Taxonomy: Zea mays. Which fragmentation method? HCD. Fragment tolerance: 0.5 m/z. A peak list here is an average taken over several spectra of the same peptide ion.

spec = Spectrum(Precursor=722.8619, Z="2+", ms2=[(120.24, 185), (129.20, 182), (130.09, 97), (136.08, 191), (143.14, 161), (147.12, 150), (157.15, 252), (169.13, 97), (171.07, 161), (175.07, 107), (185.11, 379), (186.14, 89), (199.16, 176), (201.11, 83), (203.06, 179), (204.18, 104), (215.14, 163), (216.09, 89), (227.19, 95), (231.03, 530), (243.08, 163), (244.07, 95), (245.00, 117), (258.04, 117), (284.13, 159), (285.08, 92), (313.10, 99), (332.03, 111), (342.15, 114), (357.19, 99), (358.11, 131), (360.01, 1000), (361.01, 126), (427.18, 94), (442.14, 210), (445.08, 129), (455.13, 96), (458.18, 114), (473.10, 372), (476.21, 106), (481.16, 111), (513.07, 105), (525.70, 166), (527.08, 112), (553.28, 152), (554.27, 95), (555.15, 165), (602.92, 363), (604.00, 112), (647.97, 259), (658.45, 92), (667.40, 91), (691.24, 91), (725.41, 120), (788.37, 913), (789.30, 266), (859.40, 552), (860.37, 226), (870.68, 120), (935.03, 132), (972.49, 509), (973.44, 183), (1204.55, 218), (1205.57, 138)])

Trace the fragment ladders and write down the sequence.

The precursor is at m/z 722.8619, its charge is 2+, and its neutral mass is 1443.709 Da.

y-ion ladder, read starting at the C-terminus, from H2O plus a proton (19.018):
y1 147.12: +128.10 = K/Q
y 476.21: +329.09 = a stretch of undetermined residues
y 691.24: +215.03 = tentatively K/Q + S, or N + T, order unknown
y 788.37: +97.13 = P
y 859.40: +71.03 = A
y 972.49: +113.09 = L/I
From the last y ion up to MH+: 472.23 = a stretch of undetermined residues

Start at 1.007 (a proton) and follow the b series from the N-terminus:
b2 231.03: +230.02 = tentatively D + D, or E + T, or M + V, order unknown
b3 360.01: +128.98 = E
b4 473.10: +113.09 = L/I

Together the steps give [gap 230.02]ELLAP[gap 215.03][gap 329.09](K/Q), with each open stretch written as its mass. Read L as L or I.

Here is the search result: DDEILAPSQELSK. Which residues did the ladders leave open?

DD weighs 230.054, for the gap of 230.02.
SQ weighs 215.091, for the gap of 215.03.
ELS weighs 329.159, for the gap of 329.09.
The peptide's calculated mass is 1443.709 Da.

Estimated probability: 99%
Peak labels: y1 = 147.12 | a2 = 203.06 | b2 = 231.03 | a3 = 332.03 | b3 = 360.01 | b3 isotope = 361.01 | a4 = 445.08 | b4-H2O = 455.13 | y4-H2O = 458.18 | b4 = 473.10 | y4 = 476.21 | y6 = 691.24 | y7 = 788.37 | y7 isotope = 789.30 | y8 = 859.40 | y8 isotope = 860.37 | y9 = 972.49 | y9 isotope = 973.44